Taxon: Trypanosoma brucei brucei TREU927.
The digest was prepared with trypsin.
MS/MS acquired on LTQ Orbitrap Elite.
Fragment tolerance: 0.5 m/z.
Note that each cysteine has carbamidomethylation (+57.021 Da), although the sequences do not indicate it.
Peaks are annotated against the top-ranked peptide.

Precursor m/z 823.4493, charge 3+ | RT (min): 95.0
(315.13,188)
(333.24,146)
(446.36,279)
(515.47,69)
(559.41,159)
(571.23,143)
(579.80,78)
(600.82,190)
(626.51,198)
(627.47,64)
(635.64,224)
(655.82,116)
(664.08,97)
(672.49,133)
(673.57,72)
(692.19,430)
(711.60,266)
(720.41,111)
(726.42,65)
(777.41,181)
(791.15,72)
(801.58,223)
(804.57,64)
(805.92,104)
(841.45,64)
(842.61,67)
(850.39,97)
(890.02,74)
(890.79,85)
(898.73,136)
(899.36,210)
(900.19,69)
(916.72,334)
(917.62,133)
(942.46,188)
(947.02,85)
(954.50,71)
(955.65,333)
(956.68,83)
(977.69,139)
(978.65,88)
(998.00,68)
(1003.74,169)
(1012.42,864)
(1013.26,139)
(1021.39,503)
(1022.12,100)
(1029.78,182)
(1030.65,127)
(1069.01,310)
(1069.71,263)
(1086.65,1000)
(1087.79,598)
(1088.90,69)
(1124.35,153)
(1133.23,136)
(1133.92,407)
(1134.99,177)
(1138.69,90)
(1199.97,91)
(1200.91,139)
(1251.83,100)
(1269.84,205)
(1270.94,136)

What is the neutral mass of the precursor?
(m/z − 1.00728) × 3 = 2467.326 Da.

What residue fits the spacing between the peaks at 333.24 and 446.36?
Subtraction gives 113.12, which matches the residue mass of leucine or isoleucine (L/I) (113.08).

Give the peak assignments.
y3 at 333.24; y4 at 446.36; y5 at 559.41; y6 at 672.49; y7 at 801.58; y8 at 916.72; y9 at 1029.78; y10 at 1086.65; y11 at 1199.97; y11^2+ at 600.82; y15^2+ at 850.39; y17^2+ at 942.46; y18^2+ at 977.69; y19^2+ at 1021.39; b3 at 315.13; b12 at 1269.84; b12^2+ at 635.64; b13^2+ at 692.19; b14^2+ at 720.41; b15^2+ at 777.41; b17^2+ at 899.36; b18^2+ at 955.65; b19^2+ at 1012.42; b20^2+ at 1069.01; b21^2+ at 1133.23; y10-NH3 at 1069.71; b12-H2O^2+ at 626.51; b14-H2O^2+ at 711.60; b17-H2O^2+ at 890.02; b21-H2O^2+ at 1124.35; y6 isotope at 673.57; y8 isotope at 917.62; y9 isotope at 1030.65; y10 isotope at 1087.79; b12 isotope at 1270.94

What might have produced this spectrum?
EANLSAALRDDLIGLDEILLEGK
Confidence: 0.99
Could also be: -